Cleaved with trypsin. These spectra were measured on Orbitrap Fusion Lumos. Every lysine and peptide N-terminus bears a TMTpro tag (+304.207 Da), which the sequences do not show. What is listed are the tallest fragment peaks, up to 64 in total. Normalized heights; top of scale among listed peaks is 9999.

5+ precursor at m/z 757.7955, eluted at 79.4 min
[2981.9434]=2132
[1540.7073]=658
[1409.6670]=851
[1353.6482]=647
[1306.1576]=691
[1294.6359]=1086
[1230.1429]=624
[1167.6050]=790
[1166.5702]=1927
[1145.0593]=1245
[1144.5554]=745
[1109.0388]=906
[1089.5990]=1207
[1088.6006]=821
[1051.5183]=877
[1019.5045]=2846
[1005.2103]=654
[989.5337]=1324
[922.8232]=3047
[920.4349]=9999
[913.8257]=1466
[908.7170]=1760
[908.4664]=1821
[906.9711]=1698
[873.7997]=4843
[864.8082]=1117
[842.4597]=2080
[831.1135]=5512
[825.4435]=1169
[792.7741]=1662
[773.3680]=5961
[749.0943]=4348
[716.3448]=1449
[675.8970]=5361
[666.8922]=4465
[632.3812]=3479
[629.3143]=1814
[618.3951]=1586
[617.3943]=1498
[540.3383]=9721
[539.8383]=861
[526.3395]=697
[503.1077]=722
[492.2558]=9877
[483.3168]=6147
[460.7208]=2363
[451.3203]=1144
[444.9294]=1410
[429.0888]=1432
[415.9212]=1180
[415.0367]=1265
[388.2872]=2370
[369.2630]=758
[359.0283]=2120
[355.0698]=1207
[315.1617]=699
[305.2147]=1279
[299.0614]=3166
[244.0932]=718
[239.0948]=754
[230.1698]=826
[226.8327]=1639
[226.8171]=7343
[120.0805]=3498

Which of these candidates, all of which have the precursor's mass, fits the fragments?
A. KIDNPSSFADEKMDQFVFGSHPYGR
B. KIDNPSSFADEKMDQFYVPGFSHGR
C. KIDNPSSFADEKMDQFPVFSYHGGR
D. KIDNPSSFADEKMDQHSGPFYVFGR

Option A, KIDNPSSFADEKMDQFVFGSHPYGR. b and y ions with a match: 27 for A, 21 for B, 21 for C and 19 for D.

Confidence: 99%
Assigned peaks: 120.0805 (immonium F); 244.0932 (DQ internal); 305.2147 (tag ion); 315.1617 (y5(2+)); 369.2630 (b1(2+)); 460.7208 (y8(2+)); 483.3168 (b3(2+)); 492.2558 (y4); 540.3383 (b4(2+)); 629.3143 (y5); 632.3812 (b6(2+)); 666.8922 (b7-18(2+)); 675.8970 (b7(2+)); 716.3448 (y6); 749.0943 (b12(3+)); 773.3680 (y7); 792.7741 (b13(3+)); 831.1135 (b14(3+)); 842.4597 (b10(2+)); 873.7997 (b15(3+)); 920.4349 (y8); 922.8232 (b16(3+)); 1019.5045 (y9); 1051.5183 (y15(2+)); 1109.0388 (y16(2+)); 1144.5554 (y17(2+)); 1145.0593 (y17(2+) 13C); 1166.5702 (y10); 1294.6359 (y11); 1353.6482 (y21(2+)); 1409.6670 (y12); 1540.7073 (y13)